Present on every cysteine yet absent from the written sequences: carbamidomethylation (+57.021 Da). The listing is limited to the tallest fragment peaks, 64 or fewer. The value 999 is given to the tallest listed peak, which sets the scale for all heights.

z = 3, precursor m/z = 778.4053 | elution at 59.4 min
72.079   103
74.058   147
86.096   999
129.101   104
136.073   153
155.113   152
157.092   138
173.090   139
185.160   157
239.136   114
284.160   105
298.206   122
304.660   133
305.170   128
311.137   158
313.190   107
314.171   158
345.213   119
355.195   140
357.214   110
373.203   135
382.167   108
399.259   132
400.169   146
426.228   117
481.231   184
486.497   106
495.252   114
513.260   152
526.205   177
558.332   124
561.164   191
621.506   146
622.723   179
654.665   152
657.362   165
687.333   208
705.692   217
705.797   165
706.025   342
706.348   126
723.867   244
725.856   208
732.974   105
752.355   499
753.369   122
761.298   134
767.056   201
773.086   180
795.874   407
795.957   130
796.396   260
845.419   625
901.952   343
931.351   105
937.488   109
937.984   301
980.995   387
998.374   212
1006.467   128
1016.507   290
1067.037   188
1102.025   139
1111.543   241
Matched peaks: 723.867 y(12) 2+; 752.355 y(13) 2+; 795.874 y(14) 2+; 845.419 y(15) 2+; 901.952 y(16) 2+; 937.488 y(17) 2+; 980.995 y(18) 2+; 1016.507 y(19) 2+; 1067.037 y(20) 2+; 373.203 b(4); 239.136 y(3)-NH3 2+; 1102.025 y(21)-NH3 2+; 284.160 b(3)-H2O; 355.195 b(4)-H2O; 513.260 b(6)-H2O; 345.213 a(4); 173.090 int. TA; 357.214 int. IVSG; 72.079 imm. V; 86.096 imm. L/I; 136.073 imm. Y
Likeliest peptide: LSTASAIVSGTVLGTHDDNRYR
How sure: fairly confident
Formula: C98H161N31O35
Precursor error: +7.3 ppm
Cleavages seen: 9 of 21
Stretches of unproven order: L1-S2, T11-R22

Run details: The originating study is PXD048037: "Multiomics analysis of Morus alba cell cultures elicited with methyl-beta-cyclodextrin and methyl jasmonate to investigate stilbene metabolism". Sample: Morus alba. Sample conditions: material: suspension culture cells; extract: total protein, phenol extraction, tryptic digest. The enzyme used for digestion was trypsin. Mass spectrometer: 6550 iFunnel Q-TOF LC/MS. Fragmentation method: CID.